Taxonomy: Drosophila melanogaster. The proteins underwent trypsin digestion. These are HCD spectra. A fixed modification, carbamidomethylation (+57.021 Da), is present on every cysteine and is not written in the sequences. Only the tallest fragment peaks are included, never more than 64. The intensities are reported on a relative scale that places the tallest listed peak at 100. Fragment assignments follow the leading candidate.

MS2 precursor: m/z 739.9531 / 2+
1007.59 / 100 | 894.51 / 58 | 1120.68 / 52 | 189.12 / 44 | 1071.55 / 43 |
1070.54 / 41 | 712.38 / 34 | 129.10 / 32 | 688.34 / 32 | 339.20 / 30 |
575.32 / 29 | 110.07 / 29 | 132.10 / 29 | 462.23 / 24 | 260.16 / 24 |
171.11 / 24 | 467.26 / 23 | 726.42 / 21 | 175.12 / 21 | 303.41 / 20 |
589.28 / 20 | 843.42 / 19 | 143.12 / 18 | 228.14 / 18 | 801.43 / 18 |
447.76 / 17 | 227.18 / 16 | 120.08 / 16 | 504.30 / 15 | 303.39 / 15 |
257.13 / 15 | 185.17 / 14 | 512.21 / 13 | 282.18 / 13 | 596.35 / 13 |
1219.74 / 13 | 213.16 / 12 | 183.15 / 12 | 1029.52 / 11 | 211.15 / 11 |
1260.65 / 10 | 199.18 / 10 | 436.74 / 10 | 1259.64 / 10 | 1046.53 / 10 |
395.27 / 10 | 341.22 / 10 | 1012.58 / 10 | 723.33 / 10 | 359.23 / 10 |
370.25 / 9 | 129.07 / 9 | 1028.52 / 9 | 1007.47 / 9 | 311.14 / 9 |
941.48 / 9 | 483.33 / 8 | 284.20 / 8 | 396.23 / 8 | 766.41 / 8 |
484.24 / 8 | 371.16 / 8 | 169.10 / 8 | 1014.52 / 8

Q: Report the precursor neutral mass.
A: The calculation (m/z − 1.00728) × 2 returns 1477.892 Da.

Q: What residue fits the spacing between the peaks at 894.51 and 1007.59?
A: The two peaks differ by 113.08; this matches leucine or isoleucine (L/I), residue mass 113.08.

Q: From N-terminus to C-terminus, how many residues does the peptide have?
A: 15 residues.

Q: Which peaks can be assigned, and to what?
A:
1007.59  b10
894.51  b9
1120.68  b11
189.12  y2
132.10  y1
260.16  y3
171.11  y2-H2O
726.42  b7
228.14  int VAG
447.76  b9²⁺
504.30  b10²⁺
282.18  int PAI
1219.74  b12
395.27  int PAII
341.22  y4-H2O
359.23  y4
370.25  int KAAV
483.33  b5
284.20  int IVA
396.23  int NPAI

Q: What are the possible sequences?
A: IKAAVENPAIIVAGL, 0.99
Further peaks fit a co-eluting peptide: RPGYDVIASSVGGLMHITGER [z=3] - y1 175.12, y4 462.23, y5 575.32, b5 589.28, b6 688.34, y6 712.38, b7 801.43, y7 843.42, b10 1046.53, y10 1070.54, b13 1259.64